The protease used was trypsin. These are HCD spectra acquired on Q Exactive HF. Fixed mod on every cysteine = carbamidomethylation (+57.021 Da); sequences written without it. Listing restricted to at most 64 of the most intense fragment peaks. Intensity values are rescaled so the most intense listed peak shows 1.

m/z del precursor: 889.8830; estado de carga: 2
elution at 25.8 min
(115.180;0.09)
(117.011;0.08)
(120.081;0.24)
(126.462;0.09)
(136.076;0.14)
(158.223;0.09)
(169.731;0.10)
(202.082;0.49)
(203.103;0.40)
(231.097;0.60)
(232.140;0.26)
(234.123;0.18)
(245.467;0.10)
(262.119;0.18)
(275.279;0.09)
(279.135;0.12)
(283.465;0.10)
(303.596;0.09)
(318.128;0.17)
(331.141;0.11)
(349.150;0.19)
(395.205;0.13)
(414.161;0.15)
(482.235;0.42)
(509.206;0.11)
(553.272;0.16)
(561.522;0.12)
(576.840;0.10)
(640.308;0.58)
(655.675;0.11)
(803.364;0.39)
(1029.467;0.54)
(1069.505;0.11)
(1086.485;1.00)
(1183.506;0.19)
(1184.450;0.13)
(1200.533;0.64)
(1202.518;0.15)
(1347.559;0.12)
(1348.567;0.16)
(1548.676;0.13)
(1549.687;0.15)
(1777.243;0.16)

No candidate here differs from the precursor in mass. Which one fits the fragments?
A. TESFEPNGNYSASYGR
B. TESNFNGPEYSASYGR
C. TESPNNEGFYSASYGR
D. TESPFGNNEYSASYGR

Select B (TESNFNGPEYSASYGR). In terms of matched b and y ions, the counts are 9 for A, 12 for B, 9 for C and 9 for D.

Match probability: 99%
Identified fragments: 120.081 imm. F | 136.076 imm. Y | 202.082 SN internal | 203.103 a2 | 231.097 b2 | 232.140 y2 | 234.123 NF-CO internal | 262.119 NF internal | 318.128 b3 | 331.141 SNF-H2O internal | 349.150 SNF internal | 395.205 y3 | 414.161 b4-H2O | 482.235 y4 | 553.272 y5 | 640.308 y6 | 803.364 y7 | 1029.467 y9 | 1086.485 y10 | 1183.506 y11-NH3 | 1200.533 y11 | 1548.676 y14 | 1549.687 y14 iso1